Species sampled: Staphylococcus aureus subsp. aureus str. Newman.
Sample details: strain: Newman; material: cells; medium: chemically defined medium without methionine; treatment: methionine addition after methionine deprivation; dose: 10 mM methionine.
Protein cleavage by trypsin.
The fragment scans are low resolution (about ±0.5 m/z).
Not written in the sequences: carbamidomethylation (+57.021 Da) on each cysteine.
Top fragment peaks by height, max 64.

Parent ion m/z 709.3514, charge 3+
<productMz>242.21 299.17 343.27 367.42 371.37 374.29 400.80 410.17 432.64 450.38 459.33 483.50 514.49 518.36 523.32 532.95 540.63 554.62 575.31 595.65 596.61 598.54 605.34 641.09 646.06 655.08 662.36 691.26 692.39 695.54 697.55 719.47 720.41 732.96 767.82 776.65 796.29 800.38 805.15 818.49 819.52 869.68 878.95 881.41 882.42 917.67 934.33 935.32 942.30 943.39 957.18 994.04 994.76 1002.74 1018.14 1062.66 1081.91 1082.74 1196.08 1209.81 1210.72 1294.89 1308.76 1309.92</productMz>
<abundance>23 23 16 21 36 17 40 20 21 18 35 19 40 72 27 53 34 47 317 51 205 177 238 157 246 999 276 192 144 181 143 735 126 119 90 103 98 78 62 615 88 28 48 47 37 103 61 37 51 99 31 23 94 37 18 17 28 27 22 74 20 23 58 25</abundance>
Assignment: LASEHDIDLSQVVGSGFEGR[Label:13C(6)15N(4)] [almost certain, 99%]
Modifications: a heavy SILAC label on R20
Mass error: +0.4 ppm
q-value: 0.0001
Protein match: Dihydrolipoamide acetyltransferase component of pyruvate dehydrogenase complex (NWMN_1421, A0A0H3K8P0)
Location: 131-150
Species: Staphylococcus aureus
Measured neutral mass: 2125.032 Da
Fragment assignments:
242.21 → y2
371.37 → y3
459.33 → y9++
514.49 → y10-H2O++
518.36 → y4
523.32 → y10++
575.31 → y5
596.61 → b11-H2O++
605.34 → b11++
646.06 → b12-H2O++
655.08 → b12++
662.36 → y6
695.54 → b13-H2O++
719.47 → y7
720.41 → y7 iso1
732.96 → b14++
776.65 → b15++
796.29 → b16-H2O++
805.15 → b16++
818.49 → y8
819.52 → y8 iso1
869.68 → b17-H2O++
881.41 → b8
917.67 → y9
943.39 → b18++
994.76 → b9
1209.81 → b11
1210.72 → b11 iso1
1308.76 → b12
1309.92 → b12 iso1